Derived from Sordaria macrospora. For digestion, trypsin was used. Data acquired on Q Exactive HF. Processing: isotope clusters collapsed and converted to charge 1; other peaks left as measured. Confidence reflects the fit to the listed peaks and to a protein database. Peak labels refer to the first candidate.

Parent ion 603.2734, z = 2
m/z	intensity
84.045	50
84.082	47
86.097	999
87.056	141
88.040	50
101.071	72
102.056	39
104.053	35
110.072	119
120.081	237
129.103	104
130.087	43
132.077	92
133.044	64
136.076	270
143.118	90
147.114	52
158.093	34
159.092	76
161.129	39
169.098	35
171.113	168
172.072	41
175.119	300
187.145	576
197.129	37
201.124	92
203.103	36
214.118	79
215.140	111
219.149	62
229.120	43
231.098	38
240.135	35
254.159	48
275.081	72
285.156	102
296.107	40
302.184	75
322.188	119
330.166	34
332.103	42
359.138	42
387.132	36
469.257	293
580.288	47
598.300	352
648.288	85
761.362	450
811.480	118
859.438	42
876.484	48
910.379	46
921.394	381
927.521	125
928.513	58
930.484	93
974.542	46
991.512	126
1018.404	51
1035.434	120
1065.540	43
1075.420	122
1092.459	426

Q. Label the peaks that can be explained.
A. y(1) (175.119), y(2) (322.188), y(3) (469.257), y(4) (598.300), y(5) (761.362), y(6) (921.394), y(7) (1035.434), y(8) (1092.459), b(2) (171.113), b(3) (285.156), y(1)-17 (158.093), y(4)-18 (580.288), y(7)-17 (1018.404), a(2) (143.118), int. GN (172.072), int. NC(cam) (275.081), int. GNC(cam) (332.103), imm(E-18) (84.045), imm(L/I) (86.097), imm(N) (87.056), imm(E) (102.056), imm(F) (120.081), imm(C(cam)) (133.044), imm(Y) (136.076)

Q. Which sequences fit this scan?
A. LGNC(cam)YEFFR
How sure: confident, 99%